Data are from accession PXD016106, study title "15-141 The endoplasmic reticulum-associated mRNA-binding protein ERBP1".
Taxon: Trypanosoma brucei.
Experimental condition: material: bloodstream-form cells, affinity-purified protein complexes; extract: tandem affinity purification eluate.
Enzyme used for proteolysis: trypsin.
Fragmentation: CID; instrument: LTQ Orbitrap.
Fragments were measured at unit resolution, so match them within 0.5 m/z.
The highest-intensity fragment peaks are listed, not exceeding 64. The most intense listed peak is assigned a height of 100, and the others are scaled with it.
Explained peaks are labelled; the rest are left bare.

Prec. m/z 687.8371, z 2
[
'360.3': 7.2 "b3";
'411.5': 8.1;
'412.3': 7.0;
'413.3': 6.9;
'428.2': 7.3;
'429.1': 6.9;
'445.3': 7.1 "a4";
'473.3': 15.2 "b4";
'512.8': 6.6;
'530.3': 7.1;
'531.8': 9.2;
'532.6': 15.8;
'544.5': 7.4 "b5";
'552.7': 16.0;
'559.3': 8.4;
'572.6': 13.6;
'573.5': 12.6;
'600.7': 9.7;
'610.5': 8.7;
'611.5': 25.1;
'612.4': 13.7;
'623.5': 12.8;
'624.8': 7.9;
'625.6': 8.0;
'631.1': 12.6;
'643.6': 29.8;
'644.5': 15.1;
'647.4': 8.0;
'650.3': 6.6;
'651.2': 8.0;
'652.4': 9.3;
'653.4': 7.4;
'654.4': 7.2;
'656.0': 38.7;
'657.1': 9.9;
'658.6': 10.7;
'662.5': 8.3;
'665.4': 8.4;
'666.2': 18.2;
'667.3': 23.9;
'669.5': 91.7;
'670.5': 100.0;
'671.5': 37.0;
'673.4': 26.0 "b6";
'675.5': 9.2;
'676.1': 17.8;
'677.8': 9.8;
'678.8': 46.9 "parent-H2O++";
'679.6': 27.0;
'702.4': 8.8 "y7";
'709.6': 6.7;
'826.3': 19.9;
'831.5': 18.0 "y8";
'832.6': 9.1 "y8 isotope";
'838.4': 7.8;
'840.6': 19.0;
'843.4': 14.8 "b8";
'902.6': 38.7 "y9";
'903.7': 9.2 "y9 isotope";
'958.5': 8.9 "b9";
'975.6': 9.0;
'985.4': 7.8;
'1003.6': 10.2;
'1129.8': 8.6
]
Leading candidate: MNNLAEAVDAAQK, 99%
Mods: none | Formula: C56H95N17O21S | Calculated mass: 1373.6609 Da | Intensity explained: 21% | Cleavages seen: 6 of 12 | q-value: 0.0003 | Protein match: Clathrin heavy chain (Tb10.70.0830, Q38B01) | Location: 1250-1262 | Taxon: Trypanosoma brucei | Precursor neutral mass: 1373.660 Da | Order not fixed by the main ion series: M1-N3, A7-V8, A10-K13